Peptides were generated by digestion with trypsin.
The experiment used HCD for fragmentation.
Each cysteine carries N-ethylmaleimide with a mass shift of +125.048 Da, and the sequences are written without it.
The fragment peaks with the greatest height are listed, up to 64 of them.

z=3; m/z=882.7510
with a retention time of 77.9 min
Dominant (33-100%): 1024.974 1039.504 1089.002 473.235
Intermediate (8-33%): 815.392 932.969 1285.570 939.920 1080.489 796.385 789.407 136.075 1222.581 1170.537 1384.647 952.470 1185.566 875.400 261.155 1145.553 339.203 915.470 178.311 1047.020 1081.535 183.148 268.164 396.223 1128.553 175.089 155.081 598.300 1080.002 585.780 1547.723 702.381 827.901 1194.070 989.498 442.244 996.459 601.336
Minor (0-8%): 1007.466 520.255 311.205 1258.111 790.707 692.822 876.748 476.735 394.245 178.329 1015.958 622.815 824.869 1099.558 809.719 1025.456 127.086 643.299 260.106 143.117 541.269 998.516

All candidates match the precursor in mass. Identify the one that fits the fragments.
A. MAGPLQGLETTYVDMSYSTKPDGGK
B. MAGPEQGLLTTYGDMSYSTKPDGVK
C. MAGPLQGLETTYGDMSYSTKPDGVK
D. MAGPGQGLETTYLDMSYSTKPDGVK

A = MAGPLQGLETTYVDMSYSTKPDGGK.

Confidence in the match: confident, 99%
Peaks accounted for: y3 = 261.155, y5 = 473.235, y6 = 601.336, y7 = 702.381, y8 = 789.407, y9 = 952.470, y9++ = 476.735, y10 = 1039.504, y10++ = 520.255, y11 = 1170.537, y11++ = 585.780, y12 = 1285.570, y12++ = 643.299, y13 = 1384.647, y13++ = 692.822, y14 = 1547.723, y15++ = 824.869, y16++ = 875.400, y17++ = 939.920, y18++ = 996.459, y19++ = 1024.974, y20++ = 1089.002, y21++ = 1145.553, y22++ = 1194.070, y22+++ = 796.385, y23++ = 1222.581, y23+++ = 815.392, y24++ = 1258.111, b3 = 260.106, b6 = 598.300, b11 = 1099.558, y19-H2O++ = 1015.958, y20-H2O++ = 1080.002, y20-NH3++ = 1080.489, y22-NH3++ = 1185.566, b11-H2O = 1081.535, a2 = 175.089, precursor-H2O+++ = 876.748, internal GP-CO = 127.086, internal GP = 155.081, internal GPL = 268.164, internal PLQ = 339.203, internal GPLQ = 396.223, imm. Y = 136.075